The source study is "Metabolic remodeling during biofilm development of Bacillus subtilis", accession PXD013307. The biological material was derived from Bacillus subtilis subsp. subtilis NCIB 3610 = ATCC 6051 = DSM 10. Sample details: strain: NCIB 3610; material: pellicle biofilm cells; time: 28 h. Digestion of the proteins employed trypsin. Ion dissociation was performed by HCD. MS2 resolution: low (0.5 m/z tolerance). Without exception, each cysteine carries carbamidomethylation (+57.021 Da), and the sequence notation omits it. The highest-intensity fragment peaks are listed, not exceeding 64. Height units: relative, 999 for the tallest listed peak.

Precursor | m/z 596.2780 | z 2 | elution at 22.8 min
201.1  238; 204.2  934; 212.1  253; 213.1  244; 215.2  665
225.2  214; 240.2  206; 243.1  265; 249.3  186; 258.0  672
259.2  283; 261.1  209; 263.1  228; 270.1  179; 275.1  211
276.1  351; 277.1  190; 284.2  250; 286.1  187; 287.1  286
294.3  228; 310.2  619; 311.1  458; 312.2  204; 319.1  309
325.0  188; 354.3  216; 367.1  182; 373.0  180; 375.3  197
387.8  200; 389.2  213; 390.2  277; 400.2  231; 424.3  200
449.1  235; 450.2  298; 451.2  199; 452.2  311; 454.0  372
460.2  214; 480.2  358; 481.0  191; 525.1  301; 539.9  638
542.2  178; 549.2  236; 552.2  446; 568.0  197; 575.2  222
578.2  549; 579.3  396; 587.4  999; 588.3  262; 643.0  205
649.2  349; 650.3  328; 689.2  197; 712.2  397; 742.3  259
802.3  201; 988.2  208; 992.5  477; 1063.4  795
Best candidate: LGDGHYVMDGK
Confidence: confident
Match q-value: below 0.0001
From protein: UPF0053 protein YhdT (yhdT, O07589)
Location: 359-369
Organism: Bacillus subtilis
Neutral mass: 1190.541 Da
Residues the ladder does not order: G2-D3, G4-H5, G10-K11
Peak assignments:
y2 204.2
a3 258.0
y5++ 275.1
b3 286.1
y3 319.1
y4 450.2
y8++ 454.0
b5 480.2
y10++ 539.9
y5 549.2
prec-H2O++ 587.4
y6 712.2
b7 742.3